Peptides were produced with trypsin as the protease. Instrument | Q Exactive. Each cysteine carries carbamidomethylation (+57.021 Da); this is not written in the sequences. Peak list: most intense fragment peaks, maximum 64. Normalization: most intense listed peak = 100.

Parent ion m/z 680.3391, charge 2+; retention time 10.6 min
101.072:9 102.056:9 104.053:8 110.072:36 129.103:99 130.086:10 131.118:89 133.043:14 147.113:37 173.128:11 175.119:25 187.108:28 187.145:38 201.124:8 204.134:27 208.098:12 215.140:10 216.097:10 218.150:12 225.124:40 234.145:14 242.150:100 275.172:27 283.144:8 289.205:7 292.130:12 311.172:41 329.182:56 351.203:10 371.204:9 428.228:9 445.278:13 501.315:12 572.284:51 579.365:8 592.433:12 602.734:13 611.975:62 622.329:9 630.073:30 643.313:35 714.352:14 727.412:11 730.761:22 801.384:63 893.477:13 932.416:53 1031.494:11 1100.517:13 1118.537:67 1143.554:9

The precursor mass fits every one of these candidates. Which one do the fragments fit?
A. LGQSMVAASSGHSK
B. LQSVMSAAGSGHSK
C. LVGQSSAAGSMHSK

B
Matched ions (b and y): 4 for A, 13 for B and 3 for C.

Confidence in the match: very high
Assigned peaks:
* 101.07 = imm Q
* 104.05 = imm M
* 110.07 = imm H
* 129.10 = y1-H2O
* 130.09 = y1-NH3
* 147.11 = y1
* 187.11 = int SV
* 216.10 = int QS
* 225.12 = b2-NH3
* 234.15 = y2
* 242.15 = b2
* 311.17 = b3-H2O
* 329.18 = b3
* 371.20 = y3
* 428.23 = y4
* 572.28 = y6
* 643.31 = y7
* 714.35 = y8
* 801.38 = y9
* 932.42 = y10
* 1031.49 = y11
* 1100.52 = y12-H2O
* 1118.54 = y12